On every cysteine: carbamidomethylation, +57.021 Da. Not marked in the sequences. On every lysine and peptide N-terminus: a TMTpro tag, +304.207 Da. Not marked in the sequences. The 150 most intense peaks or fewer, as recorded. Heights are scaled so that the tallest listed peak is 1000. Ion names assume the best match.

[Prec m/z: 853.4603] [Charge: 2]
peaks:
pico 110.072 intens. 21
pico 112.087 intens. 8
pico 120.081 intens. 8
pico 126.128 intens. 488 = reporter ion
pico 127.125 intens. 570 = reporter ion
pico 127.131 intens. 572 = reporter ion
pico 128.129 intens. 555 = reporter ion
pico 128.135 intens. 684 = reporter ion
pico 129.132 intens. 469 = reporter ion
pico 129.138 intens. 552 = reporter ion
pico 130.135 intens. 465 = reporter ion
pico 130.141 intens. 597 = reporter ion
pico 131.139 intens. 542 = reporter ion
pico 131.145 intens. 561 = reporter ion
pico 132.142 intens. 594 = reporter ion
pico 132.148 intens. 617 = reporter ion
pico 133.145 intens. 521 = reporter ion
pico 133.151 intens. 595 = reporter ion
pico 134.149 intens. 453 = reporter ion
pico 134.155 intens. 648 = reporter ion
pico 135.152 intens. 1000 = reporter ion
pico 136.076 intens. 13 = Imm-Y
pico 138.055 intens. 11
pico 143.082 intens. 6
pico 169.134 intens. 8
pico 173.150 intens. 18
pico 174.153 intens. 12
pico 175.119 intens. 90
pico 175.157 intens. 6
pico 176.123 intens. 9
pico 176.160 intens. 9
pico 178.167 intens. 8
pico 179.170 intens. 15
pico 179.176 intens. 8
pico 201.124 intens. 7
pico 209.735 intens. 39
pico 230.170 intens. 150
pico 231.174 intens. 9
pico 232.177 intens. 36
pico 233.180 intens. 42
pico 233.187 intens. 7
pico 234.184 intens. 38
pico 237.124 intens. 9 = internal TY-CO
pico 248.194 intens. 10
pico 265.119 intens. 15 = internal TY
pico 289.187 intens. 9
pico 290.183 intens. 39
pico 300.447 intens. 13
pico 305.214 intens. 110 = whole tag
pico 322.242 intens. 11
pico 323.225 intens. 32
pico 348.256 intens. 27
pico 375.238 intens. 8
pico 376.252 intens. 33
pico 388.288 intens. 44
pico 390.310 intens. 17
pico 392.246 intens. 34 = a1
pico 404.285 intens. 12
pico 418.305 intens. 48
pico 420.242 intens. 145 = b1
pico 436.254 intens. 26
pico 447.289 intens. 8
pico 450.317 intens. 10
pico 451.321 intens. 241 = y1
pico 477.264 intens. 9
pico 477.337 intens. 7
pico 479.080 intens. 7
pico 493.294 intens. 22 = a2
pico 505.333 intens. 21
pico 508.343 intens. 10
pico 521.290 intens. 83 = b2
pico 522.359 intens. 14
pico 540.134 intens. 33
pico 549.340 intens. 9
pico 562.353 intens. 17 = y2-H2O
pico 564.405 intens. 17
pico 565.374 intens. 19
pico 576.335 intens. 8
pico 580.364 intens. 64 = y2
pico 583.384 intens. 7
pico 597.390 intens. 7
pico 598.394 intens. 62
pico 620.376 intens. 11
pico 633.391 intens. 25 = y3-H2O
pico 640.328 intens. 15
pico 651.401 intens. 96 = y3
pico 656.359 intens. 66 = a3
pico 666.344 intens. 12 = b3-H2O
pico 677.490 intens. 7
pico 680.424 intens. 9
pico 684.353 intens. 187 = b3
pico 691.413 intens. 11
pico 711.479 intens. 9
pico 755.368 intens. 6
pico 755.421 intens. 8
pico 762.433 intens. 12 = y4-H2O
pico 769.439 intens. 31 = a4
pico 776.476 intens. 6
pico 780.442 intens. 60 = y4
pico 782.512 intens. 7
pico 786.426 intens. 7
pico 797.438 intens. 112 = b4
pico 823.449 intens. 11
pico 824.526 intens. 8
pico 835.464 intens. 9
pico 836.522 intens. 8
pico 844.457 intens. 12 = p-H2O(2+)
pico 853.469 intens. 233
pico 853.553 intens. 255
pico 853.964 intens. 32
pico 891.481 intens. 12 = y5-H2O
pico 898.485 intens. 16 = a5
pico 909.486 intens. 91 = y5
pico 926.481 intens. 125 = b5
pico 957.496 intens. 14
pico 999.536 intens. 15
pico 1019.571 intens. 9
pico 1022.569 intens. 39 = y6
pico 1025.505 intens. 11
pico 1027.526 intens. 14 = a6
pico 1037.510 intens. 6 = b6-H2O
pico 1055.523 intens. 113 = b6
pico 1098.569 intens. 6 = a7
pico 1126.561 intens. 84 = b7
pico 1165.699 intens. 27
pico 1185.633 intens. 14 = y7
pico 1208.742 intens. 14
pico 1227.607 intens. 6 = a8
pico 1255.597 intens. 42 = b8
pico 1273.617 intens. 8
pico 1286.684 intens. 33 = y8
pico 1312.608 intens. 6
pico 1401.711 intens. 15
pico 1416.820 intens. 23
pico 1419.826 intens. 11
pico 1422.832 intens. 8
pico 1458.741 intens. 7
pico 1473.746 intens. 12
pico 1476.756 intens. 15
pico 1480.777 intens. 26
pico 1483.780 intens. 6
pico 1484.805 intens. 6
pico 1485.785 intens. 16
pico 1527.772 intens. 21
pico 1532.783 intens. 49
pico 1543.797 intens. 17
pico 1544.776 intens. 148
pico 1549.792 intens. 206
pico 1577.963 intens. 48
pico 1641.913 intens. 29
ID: DTYIEEAEK (99%)
Mods: only the fixed ones
Elemental formula: C63[13C]14H122N12[15N]4O26
Share of listed intensity explained: 83%
Bond coverage: 8 of 8
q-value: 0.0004
Source protein: Microtubule-associated tumor suppressor 1 (MTUS1, Q9ULD2)

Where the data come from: The material is from Homo sapiens. Enzymatic digestion was performed using trypsin. Instrument = Q Exactive HF-X. Fragments with a clear isotope pattern were recalculated as singly charged ions.